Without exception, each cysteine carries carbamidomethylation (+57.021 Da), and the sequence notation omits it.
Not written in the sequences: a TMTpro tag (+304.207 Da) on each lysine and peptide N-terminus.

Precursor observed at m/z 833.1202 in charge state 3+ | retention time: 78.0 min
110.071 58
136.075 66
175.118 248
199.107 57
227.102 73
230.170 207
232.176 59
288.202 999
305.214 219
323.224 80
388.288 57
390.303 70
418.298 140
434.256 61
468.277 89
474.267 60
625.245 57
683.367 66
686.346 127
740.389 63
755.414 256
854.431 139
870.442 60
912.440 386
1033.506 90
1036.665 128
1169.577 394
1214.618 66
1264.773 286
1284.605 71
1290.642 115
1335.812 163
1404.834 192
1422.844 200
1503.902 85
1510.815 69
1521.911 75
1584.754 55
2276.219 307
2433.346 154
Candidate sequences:
1. LKGEIDASVPEM[Oxidation]EADLR (confidence 0.99)
Mods: oxidation on M12
Calculated mass: 2496.3391 Da
Precursor error: -0.1 ppm
Matched intensity: 65%
Organism: Mus musculus
Peak identities: 175.118 y1, 288.202 y2, 474.267 y4, 418.298 b1, 1036.665 b4, 1264.773 b6, 1335.812 b7, 1422.844 b8, 1521.911 b9, 686.346 y6-CH4SO, 912.440 y8-CH4SO, 1169.577 y11-CH4SO, 1284.605 y12-CH4SO, 1404.834 b8-H2O, 1503.902 b9-H2O, 390.303 a1, 199.107 internal PE-CO, 227.102 internal PE, 305.214 tag ion

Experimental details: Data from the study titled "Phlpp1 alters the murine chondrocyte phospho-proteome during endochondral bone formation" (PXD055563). This sample is of Mus musculus origin. Digest: trypsin. The data come from Orbitrap Fusion Lumos.